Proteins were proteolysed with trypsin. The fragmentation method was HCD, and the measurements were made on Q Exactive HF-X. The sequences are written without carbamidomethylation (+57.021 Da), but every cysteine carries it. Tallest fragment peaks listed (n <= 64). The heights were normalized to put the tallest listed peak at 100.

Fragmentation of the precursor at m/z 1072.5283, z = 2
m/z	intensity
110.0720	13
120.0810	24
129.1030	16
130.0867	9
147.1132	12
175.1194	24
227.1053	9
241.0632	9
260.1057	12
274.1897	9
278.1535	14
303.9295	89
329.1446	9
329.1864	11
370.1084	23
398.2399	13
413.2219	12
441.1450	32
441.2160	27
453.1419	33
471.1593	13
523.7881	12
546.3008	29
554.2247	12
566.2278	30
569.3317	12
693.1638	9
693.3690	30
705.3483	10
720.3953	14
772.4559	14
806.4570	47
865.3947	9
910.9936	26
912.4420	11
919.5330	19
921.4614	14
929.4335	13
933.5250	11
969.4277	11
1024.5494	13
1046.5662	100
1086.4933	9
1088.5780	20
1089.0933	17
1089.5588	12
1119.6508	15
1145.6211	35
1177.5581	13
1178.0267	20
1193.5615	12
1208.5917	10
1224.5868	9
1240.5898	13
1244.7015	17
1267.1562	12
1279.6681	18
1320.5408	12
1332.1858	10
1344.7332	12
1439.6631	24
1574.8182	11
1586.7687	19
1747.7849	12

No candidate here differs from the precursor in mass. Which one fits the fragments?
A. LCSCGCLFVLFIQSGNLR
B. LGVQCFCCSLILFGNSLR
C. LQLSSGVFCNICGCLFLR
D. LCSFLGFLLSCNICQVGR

B fits best. The number of matched b and y ions is 2 for A, 10 for B, 1 for C and 1 for D.

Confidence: confident
Explained peaks:
806.4570 y7
693.3690 y6
546.3008 y5
120.0810 Imm-F
175.1194 y1
1586.7687 y13
919.5330 y8
1279.6681 y11
1119.6508 y10
929.4335 y15-NH3(2+)
398.2399 b4
705.3483 b6
865.3947 y14-NH3(2+)